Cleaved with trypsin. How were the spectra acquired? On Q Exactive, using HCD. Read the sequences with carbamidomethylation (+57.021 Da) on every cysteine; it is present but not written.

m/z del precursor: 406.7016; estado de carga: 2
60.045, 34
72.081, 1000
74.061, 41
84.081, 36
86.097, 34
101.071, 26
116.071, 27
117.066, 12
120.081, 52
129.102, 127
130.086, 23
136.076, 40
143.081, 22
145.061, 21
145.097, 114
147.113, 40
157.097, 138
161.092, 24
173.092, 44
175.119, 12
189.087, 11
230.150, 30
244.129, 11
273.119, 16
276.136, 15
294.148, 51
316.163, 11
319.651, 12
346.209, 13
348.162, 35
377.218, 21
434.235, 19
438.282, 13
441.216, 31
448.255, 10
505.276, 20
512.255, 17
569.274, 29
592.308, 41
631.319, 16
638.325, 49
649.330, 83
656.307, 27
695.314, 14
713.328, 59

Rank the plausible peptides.
VGSGAFM(+15.99)K
Certainty: confident
Other possibilities: none

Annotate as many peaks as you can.
Imm-S	60.05
Imm-V	72.08
Imm-K-NH3	84.08
internal-GS-CO	117.07
Imm-F	120.08
a2	129.10
y1-NH3	130.09
internal-GS	145.06
y1	147.11
b2	157.10
y2-CH4SO	230.15
b3	244.13
internal-GSGA	273.12
y2-H2O	276.14
y2	294.15
y6-H2O++	319.65
y7-H2O++	348.16
y3-CH4SO	377.22
y3	441.22
y4-CH4SO	448.26
y5-CH4SO	505.28
y4	512.26
y5	569.27
y6-CH4SO	592.31
y7-CH4SO	649.33
y6	656.31
y7-H2O	695.31
y7	713.33

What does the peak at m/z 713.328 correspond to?
The identity of the m/z 713.328 peak is y7: the last 7 residues (GSGAFMK), charge 1+.

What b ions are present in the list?
b2 and b3.